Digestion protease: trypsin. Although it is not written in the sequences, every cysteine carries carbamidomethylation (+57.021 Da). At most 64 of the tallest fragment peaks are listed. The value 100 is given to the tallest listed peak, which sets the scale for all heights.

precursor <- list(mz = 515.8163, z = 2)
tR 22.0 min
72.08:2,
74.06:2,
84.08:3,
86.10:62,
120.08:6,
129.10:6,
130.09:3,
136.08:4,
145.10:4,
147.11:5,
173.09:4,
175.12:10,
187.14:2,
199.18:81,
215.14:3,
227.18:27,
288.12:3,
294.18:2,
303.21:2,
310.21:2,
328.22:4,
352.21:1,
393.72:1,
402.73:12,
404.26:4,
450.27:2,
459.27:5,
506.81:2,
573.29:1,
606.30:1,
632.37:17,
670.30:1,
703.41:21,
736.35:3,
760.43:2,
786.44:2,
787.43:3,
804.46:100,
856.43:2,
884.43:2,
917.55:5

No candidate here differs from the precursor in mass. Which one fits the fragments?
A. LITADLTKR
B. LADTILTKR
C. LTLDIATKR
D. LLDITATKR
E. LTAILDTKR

Chosen: A (LITADLTKR).

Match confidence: 0.99
Assigned peaks: y1 (175.12) | y2 (303.21) | y3 (404.26) | y5 (632.37) | y6 (703.41) | y6++ (352.21) | y7 (804.46) | y7++ (402.73) | y8 (917.55) | y8++ (459.27) | b2 (227.18) | b3 (328.22) | y7-H2O (786.44) | y7-NH3 (787.43) | y7-H2O++ (393.72) | y8-H2O++ (450.27) | b3-H2O (310.21) | a2 (199.18) | p-H2O++ (506.81) | int. TA-CO (145.10) | int. TA (173.09) | int. IT-CO (187.14) | int. IT (215.14) | int. TAD (288.12) | T immonium (74.06) | K-NH3 immonium (84.08) | L/I immonium (86.10)